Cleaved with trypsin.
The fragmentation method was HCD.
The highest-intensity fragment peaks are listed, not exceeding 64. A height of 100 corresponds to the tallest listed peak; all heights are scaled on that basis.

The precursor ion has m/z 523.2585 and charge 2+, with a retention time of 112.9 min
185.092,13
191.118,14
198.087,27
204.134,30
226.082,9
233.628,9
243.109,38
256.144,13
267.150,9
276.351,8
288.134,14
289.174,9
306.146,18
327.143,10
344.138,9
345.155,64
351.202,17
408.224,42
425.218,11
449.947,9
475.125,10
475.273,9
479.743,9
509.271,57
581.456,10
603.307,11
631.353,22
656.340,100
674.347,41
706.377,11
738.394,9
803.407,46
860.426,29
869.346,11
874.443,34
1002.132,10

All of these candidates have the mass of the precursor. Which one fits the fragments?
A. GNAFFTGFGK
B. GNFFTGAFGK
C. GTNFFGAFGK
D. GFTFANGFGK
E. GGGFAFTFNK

A, that is, GNAFFTGFGK.

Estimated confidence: 99%
Peak identities:
* 204.13 = y2
* 226.08 = b3-17
* 243.11 = b3
* 288.13 = FTG-18 internal
* 306.15 = FTG internal
* 351.20 = y3
* 408.22 = y4
* 509.27 = y5
* 656.34 = y6
* 803.41 = y7
* 874.44 = y8